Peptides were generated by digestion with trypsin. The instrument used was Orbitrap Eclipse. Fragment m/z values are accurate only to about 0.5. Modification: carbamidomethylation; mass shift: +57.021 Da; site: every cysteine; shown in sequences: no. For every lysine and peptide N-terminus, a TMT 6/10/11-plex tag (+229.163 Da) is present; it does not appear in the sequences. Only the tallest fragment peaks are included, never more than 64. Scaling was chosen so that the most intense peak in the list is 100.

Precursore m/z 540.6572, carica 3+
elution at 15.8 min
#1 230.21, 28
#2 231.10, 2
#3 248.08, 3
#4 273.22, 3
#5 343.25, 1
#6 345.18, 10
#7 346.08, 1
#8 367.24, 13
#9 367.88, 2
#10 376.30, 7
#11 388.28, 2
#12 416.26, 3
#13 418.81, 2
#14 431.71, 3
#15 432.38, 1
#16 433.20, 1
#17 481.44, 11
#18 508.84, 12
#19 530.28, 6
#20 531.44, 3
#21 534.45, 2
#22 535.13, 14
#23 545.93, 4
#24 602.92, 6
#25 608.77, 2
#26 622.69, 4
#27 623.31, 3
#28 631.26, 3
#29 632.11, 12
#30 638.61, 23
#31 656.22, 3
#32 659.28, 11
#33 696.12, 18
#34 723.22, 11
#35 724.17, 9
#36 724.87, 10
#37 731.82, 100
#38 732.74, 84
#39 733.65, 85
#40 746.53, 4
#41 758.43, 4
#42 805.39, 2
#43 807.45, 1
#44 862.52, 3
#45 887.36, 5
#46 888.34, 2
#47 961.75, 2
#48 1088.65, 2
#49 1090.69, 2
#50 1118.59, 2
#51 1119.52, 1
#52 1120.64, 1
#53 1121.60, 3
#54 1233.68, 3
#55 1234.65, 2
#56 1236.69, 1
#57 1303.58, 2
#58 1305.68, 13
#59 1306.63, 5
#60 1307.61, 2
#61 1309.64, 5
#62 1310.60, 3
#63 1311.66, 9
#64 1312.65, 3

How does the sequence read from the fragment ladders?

The precursor at m/z 540.6572 with charge 3+ has a neutral mass of 1618.950 Da.

The y series goes from the C-terminus, and its starting value is water plus a proton (19.018):
y1 376.30: +357.28 = K(+229.16)
y2 733.65: +357.35 = K(+229.16)
y3 862.52: +128.87 = E
y5 1090.69: +228.17 = a gap that may be D + L/I, or E + V, or M + P, or N + N (this step gives no order)
What is left from the last y ion to MH+: 529.27 = a gap that may be H + Y, or N + W, after taking off the terminal +229.16 (this step gives no order)

Here is the b series, read from the N-terminus and starting from a proton (1.007):
b1 345.18: +344.17 = D with the terminal +229.16
b2 416.26: +71.08 = A
b3 530.28: +114.02 = N
b4 659.28: +129.00 = E
b5 758.43: +99.15 = V
b6 887.36: +128.93 = E
From: last b ion; to: whole peptide (MH+ - H2O); difference: 714.59 = possibly K(+229.16) + K(+229.16)

The assignment is DANEVEKK, and calculation gives its mass as 1618.950 Da.

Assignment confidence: very strong, 99%
Annotation: 345.18 = b1, 367.24 = y2^2, 376.30 = y1, 416.26 = b2, 431.71 = y3^2, 481.44 = y4^2, 530.28 = b3, 545.93 = y5^2, 602.92 = y6^2, 623.31 = b7^2, 638.61 = y7^2, 659.28 = b4, 733.65 = y2, 758.43 = b5, 862.52 = y3, 887.36 = b6, 888.34 = b6 isotope, 1090.69 = y5